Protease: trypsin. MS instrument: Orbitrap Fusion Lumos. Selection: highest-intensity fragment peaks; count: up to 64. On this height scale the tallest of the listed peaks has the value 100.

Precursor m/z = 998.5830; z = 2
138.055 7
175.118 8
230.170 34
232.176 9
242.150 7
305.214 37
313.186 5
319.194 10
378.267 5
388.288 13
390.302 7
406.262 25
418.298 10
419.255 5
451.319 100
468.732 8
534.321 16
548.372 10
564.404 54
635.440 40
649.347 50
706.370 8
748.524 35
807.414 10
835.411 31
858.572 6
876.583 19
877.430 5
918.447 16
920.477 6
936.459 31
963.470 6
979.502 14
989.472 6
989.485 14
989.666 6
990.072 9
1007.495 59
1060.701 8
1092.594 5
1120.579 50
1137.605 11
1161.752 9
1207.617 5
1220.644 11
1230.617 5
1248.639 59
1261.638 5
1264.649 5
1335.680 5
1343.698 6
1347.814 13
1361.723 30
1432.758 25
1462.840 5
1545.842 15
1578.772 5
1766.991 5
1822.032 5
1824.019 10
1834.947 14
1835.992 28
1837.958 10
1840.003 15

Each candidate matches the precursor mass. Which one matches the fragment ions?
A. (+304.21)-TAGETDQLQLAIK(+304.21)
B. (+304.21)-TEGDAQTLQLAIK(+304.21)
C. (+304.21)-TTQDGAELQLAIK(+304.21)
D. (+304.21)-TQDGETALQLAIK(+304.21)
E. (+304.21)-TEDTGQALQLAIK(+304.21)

(+304.21)-TQDGETALQLAIK(+304.21), labeled D.

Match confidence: secure, 99%
Peak annotations: 451.32 (y1 +K(+304.21)), 564.40 (y2 +I), 635.44 (y3 +A), 748.52 (y4 +L), 876.58 (y5 +Q), 989.67 (y6 +L), 1060.70 (y7 +A), 1161.75 (y8 +T), 1347.81 (y10 +GE), 1462.84 (y11 +D), 406.26 (b1 +(+304.21)-T), 534.32 (b2 +Q), 649.35 (b3 +D), 706.37 (b4 +G), 835.41 (b5 +E), 936.46 (b6 +T), 1007.50 (b7 +A), 1120.58 (b8 +L), 1248.64 (b9 +Q), 1361.72 (b10 +L), 1432.76 (b11 +A), 1545.84 (b12 +I), 918.45 (b6-H2O), 989.49 (b7-H2O), 1230.62 (b9-H2O), 378.27 (a1), 807.41 (a5), 979.50 (a7), 1220.64 (a9), 990.07 (parent-NH3^2+), 242.15 (internal LQ), 313.19 (internal ALQ), 305.21 (whole tag)